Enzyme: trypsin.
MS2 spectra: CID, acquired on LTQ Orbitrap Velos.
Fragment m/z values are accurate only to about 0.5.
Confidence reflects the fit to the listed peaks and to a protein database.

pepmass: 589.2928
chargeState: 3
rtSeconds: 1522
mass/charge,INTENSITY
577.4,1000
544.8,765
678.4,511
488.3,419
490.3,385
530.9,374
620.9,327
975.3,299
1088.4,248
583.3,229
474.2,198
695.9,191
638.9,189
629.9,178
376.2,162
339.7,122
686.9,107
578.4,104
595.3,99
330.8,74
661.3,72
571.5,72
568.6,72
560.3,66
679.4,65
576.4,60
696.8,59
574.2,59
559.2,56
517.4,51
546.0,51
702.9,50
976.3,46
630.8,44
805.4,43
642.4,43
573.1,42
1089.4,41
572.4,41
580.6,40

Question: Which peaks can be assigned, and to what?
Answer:
376.2,y1
490.3,y2
577.4,y3
678.4,y4
339.7,y4++
975.3,b7
488.3,b7++
1088.4,b8
544.8,b8++
638.9,b10++
695.9,b11++
560.3,y3-NH3
661.3,y4-NH3
629.9,b10-H2O++
686.9,b11-H2O++
595.3,y8++ or b9++
583.3,precursor-H2O+++
578.4,y3 isotope
679.4,y4 isotope
976.3,b7 isotope
1089.4,b8 isotope

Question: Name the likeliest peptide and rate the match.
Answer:
1. [Acetyl]-MEHHC[Nethylmaleimide]GLITSNK[TMT6plex] - 0.99

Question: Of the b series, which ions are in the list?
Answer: b7, b8, b10 and b11.

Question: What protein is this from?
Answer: von Willebrand factor A domain-containing protein 5A (Vwa5a, Q99KC8), residues 1 to 12.

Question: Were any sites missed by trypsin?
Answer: None present.